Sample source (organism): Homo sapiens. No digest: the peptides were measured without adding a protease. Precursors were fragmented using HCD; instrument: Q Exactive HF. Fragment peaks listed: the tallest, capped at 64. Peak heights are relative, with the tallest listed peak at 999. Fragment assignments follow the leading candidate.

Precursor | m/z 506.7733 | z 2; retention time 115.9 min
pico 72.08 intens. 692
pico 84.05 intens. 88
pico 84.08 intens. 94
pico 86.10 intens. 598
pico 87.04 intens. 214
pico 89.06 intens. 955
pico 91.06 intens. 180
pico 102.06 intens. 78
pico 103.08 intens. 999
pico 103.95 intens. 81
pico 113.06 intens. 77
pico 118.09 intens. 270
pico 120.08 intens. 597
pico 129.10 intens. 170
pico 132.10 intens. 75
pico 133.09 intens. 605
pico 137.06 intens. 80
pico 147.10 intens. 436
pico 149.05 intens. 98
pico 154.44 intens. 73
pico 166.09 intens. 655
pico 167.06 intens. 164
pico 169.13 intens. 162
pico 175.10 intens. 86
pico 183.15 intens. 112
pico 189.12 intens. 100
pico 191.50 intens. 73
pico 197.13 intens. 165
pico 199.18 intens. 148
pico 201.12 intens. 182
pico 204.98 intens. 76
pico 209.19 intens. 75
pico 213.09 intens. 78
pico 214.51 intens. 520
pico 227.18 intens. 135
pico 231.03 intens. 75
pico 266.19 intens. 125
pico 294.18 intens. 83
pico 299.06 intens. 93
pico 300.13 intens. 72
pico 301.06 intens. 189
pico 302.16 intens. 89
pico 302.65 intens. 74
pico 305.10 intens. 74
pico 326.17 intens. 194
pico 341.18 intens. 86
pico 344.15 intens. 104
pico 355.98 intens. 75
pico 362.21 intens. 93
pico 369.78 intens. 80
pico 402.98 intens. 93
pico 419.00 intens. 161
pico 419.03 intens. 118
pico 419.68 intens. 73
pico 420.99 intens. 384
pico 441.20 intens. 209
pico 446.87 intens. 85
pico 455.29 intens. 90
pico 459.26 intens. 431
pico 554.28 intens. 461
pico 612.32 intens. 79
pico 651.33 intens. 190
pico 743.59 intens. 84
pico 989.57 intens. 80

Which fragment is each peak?
- 166.09: y1
- 362.21: y3
- 459.26: y4
- 344.15: b3
- 441.20: b4
- 554.28: b5
- 651.33: b6
- 201.12: a2
- 294.18: int. PPV
- 326.17: int. DPL
- 72.08: Imm-V
- 84.05: Imm-E-H2O
- 86.10: Imm-L/I
- 102.06: Imm-E
- 120.08: Imm-F

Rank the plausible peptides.
VEDPLPPVF
Estimated confidence: 0.99

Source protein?
Mitogen-activated protein kinase 7 (MAPK7, Q13164), residues 722 to 730.